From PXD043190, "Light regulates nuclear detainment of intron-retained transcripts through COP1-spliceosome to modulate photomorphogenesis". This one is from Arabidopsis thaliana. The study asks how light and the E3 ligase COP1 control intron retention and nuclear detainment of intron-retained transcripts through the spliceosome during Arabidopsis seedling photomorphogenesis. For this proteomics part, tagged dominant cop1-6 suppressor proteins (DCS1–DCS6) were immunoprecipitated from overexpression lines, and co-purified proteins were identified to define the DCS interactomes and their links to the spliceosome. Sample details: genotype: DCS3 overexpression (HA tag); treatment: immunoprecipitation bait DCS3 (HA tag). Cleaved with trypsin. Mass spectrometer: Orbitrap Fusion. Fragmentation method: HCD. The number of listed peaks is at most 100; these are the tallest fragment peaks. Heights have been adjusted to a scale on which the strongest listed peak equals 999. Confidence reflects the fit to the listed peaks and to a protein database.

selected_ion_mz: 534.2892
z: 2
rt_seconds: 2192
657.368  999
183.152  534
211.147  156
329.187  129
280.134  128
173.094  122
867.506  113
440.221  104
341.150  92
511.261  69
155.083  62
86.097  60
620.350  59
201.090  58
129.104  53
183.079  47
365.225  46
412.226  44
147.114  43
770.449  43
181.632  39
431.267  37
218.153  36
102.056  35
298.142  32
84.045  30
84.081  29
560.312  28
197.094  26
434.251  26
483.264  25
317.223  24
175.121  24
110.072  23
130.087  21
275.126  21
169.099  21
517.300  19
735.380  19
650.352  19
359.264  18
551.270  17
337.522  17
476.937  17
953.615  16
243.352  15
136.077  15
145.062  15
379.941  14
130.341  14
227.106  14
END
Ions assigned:
| m/z | ion |
|---|---|
| 84.045 | immonium E-H2O |
| 84.081 | immonium K-NH3 |
| 86.097 | immonium L/I |
| 102.056 | a1 |
| 129.104 | y1-H2O |
| 130.087 | y1-NH3 |
| 147.114 | y1 |
| 169.099 | internal AP |
| 173.094 | a2 |
| 183.079 | b2-H2O |
| 183.152 | internal PI-CO |
| 201.090 | b2 |
| 211.147 | internal PI |
| 218.153 | y2 |
| 227.106 | internal PE |
| 280.134 | b3-H2O |
| 298.142 | b3 |
| 317.223 | y3 |
| 329.187 | y6(2+) |
| 341.150 | internal PEN |
| 431.267 | y4 |
| 434.251 | y8(2+) |
| 440.221 | internal PENV |
| 511.261 | internal PENVA |
| 560.312 | y5 |
| 657.368 | y6 |
| 770.449 | y7 |
| 867.506 | y8 |
Likeliest peptide: EAPIPENVAK [99%]
PTMs: none
Elemental formula: C47H78N12O16
Calculated monoisotopic mass: 1066.5659 Da
Mass error: -1.9 ppm
Intensity explained: 84%
Protein match: SH3 domain-containing protein 3 (SH3P3, Q8L7W0)
Position in protein: 183-192
Species: Arabidopsis thaliana
Stretches of unproven order: E1-A2